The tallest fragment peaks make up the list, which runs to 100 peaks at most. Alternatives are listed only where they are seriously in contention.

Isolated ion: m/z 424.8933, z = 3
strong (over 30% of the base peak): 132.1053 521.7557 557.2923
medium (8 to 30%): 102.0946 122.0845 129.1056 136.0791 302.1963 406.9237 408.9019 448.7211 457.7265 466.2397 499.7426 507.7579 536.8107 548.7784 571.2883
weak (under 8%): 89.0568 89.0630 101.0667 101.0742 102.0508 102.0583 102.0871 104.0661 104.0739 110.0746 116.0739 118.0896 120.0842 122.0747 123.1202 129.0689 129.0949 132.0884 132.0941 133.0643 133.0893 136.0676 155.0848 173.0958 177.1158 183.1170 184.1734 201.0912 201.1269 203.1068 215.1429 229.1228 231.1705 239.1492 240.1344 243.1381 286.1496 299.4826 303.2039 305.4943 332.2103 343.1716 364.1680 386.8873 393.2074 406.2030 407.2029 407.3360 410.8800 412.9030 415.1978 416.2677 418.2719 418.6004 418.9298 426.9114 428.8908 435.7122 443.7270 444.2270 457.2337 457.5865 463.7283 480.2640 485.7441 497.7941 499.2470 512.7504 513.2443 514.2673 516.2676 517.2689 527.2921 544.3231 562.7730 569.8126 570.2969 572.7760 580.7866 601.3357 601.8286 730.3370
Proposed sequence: REERNQTQVL (confident, 99%)
PTMs: none
Chemical formula: C51H89N19O19
Monoisotopic mass: 1271.6582 Da
Mass error: -0.1 ppm
Explained intensity: 27%
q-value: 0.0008
From protein: FAS-associated factor 2 (FAF2, Q96CS3)
Fragment ions:
231.17,y2
286.15,b2
343.17,b5 2+
407.20,b6 2+
415.20,b3
448.72,b7-H2O 2+
457.73,b7 2+
485.74,y8-NH3 2+
512.75,b8-H2O 2+
513.24,b8-NH3 2+
521.76,b8 2+
562.77,b9-NH3 2+
571.29,b4

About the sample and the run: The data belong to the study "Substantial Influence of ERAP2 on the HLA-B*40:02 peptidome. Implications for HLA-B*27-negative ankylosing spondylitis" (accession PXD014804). The biological source of the sample is Homo sapiens. The sample: strain: HMy2.C1R transfected with HLA-B*40:02; material: B lymphoblastoid cells; extract: HLA class I-bound peptides (W6/32 immunoaffinity, acid elution). The analysis was done without digesting the sample with a protease. The spectra come from Q Exactive, and fragmentation was by HCD.